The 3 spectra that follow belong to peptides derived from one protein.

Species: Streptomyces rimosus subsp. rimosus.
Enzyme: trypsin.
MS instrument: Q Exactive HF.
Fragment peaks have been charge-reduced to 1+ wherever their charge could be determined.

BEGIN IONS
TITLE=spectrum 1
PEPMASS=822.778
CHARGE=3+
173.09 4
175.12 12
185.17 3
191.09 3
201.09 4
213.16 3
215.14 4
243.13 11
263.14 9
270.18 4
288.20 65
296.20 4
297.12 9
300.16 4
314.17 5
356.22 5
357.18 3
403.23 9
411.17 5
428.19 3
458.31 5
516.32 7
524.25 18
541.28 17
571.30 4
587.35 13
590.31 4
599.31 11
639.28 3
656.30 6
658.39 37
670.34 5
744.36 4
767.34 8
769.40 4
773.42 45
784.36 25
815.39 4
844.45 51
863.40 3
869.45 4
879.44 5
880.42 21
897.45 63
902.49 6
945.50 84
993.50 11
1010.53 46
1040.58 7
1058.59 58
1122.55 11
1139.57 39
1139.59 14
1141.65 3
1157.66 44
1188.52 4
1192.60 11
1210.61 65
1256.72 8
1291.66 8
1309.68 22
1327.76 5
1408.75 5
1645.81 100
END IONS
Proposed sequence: QGQNIDQLLEAVVLTADAALDLR (confidence 99%)
Peak assignments: 173.09 (internal TA) | 175.12 (y1) | 185.17 (internal VL-CO) | 201.09 (internal EA) | 213.16 (internal VL) | 215.14 (internal LT) | 243.13 (internal LE) | 288.20 (y2) | 297.12 (b3-NH3) | 300.16 (internal EAV) | 314.17 (internal LEA) | 356.22 (internal LLE) | 357.18 (internal IDQ) | 403.23 (y3) | 411.17 (b4-NH3) | 428.19 (b4) | 516.32 (y4) | 524.25 (b5-NH3) | 541.28 (b5) | 587.35 (y5) | 639.28 (b6-NH3) | 656.30 (b6) | 658.39 (y6) | 767.34 (b7-NH3) | 773.42 (y7) | 784.36 (b7) | 844.45 (y8) | 869.45 (a8) | 879.44 (b8-H2O) | 880.42 (b8-NH3) | 897.45 (b8) | 945.50 (y9) | 993.50 (b9-NH3) | 1010.53 (b9) | 1040.58 (y10-H2O) | 1058.59 (y10) | 1122.55 (b10-NH3) | 1139.57 (b10) | 1157.66 (y11) | 1192.60 (b11-H2O) | 1210.61 (b11) | 1256.72 (y12) | 1291.66 (b12-H2O) | 1309.68 (b12) | 1327.76 (y13) | 1408.75 (b13)

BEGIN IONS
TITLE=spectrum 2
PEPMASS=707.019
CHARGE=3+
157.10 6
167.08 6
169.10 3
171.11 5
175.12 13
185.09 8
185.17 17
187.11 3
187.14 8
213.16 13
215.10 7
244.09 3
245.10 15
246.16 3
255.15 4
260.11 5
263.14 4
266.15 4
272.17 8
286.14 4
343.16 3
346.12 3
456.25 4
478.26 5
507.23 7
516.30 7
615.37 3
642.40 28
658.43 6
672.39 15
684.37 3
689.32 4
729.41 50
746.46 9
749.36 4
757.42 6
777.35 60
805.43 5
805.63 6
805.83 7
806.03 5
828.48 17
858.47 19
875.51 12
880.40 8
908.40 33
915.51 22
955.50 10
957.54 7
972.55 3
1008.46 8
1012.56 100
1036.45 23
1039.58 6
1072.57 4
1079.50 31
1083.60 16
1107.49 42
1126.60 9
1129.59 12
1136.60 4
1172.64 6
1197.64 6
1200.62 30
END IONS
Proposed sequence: RQEYEAMQAPSVGGVMLPR (confidence 99%)
Peak assignments: 157.10 (internal VG) | 167.08 (internal PS-H2O) | 169.10 (internal AP) | 175.12 (y1) | 185.09 (internal PS) | 187.11 (internal SV) | 255.15 (y2-NH3) | 260.11 (internal MQ) | 272.17 (y2) | 516.30 (y4) | 615.37 (y5) | 672.39 (y6) | 729.41 (y7) | 749.36 (a6) | 777.35 (b6) | 828.48 (y8) | 880.40 (a7) | 908.40 (b7) | 915.51 (y9) | 1008.46 (a8) | 1012.56 (y10) | 1036.45 (b8) | 1079.50 (a9) | 1083.60 (y11) | 1107.49 (b9)

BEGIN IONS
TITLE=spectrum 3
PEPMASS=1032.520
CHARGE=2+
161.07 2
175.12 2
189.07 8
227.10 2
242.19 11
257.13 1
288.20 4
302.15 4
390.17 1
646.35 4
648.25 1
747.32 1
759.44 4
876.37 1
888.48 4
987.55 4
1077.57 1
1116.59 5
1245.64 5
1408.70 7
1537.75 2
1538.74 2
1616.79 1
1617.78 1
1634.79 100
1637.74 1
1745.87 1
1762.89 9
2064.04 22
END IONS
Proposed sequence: GMLKPEYEEVELGTAEIR (confidence 99%)
Peak assignments: 161.07 (a2) | 175.12 (y1) | 189.07 (b2) | 227.10 (internal PE) | 242.19 (internal LK) | 288.20 (y2) | 302.15 (b3) | 390.17 (internal PEY) | 646.35 (y6) | 648.25 (internal PEYEE) | 747.32 (internal PEYEEV) | 759.44 (y7) | 888.48 (y8) | 987.55 (y9) | 1116.59 (y10) | 1245.64 (y11) | 1408.70 (y12) | 1537.75 (y13) | 1616.79 (y14-H2O) | 1617.78 (y14-H2O 13C) | 1634.79 (y14) | 1745.87 (y15-NH3) | 1762.89 (y15) | 2064.04 (p)

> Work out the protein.
Translation initiation factor IF-2 (infB, A0ABY3YYQ4).

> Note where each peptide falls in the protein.
RQEYEAMQAPSVGGVMLPR (399-417), QGQNIDQLLEAVVLTADAALDLR (662-684), GMLKPEYEEVELGTAEIR (912-929).

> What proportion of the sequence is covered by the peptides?
The sequence coverage is 60 of 1017 residues, equal to 6%.